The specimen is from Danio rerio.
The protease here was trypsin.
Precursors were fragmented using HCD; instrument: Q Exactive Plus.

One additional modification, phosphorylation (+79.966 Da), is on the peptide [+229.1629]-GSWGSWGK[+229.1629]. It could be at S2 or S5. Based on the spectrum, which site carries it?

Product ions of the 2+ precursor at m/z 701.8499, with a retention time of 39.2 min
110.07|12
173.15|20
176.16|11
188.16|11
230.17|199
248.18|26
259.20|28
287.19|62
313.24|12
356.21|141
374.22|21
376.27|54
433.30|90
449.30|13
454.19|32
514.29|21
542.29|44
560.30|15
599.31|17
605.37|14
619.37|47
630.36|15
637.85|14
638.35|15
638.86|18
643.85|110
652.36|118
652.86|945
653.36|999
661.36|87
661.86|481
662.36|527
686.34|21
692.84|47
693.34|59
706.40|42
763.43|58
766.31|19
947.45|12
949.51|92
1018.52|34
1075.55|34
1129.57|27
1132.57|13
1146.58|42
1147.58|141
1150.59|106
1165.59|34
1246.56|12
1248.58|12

Position of the modification: S2. Written out: [+229.1629]-GS[+79.9663]WGSWGK[+229.1629]. The ions y4 at 706.40, y5 at 763.43 and y6 at 949.51 fit S2 and not S5.

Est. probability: 99%
Assignments: 230.17 is whole tag, 259.20 is a1, 287.19 is b1, 356.21 is b2-H3PO4, 376.27 is y1, 433.30 is y2, 454.19 is b2, 542.29 is b3-H3PO4, 599.31 is b4-H3PO4, 619.37 is y3, 652.86 is p-H3PO4²⁺, 653.36 is p-H3PO4²⁺ iso1, 686.34 is b5-H3PO4, 692.84 is p-H2O²⁺, 693.34 is p-H2O²⁺ iso1, 706.40 is y4, 763.43 is y5, 766.31 is b5-H2O, 949.51 is y6, 1018.52 is y7-H3PO4